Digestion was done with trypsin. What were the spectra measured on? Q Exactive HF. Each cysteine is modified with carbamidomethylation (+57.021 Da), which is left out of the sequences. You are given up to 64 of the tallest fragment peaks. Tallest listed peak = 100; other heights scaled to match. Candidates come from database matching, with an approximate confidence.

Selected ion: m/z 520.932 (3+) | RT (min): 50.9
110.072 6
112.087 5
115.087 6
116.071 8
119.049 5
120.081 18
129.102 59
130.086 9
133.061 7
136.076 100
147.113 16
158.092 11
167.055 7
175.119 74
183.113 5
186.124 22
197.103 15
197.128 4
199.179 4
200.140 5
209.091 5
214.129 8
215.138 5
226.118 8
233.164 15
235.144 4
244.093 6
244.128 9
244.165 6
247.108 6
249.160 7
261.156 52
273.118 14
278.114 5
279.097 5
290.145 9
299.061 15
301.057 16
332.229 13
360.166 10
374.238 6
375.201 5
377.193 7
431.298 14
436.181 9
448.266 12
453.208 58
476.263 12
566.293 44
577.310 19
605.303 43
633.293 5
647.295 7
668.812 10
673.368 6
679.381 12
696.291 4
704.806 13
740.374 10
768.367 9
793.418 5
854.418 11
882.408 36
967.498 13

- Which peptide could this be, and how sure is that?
    GRYVEYNLLYDR (0.99)

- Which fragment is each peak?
  y1 +R = 175.119, y2 +D = 290.145, y3 +Y = 453.208, y4 +L = 566.293, y5 +L = 679.381, y6 +N = 793.418, b2 +GR = 214.129, b3 +Y = 377.193, b4 +V = 476.263, b5 +E = 605.303, b6 +Y = 768.367, b7 +N = 882.408, y1-17 = 158.092, y2-17 = 273.118, y3-17 = 436.181, b2-17 = 197.103, b3-17 = 360.166, a4 = 448.266, a5 = 577.310, a6 = 740.374, a7 = 854.418, internal YN = 278.114, internal YD = 279.097, R-17 immonium = 112.087, Y immonium = 136.076

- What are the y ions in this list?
  y1, y2, y3, y4, y5 and y6.

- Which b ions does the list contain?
  b2, b3, b4, b5, b6 and b7.

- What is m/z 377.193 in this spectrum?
  m/z 377.193, ion b3, the first 3 residues (GRY), charge 1+.

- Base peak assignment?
  The peak at m/z 136.076 is Y immonium: the immonium ion of tyrosine.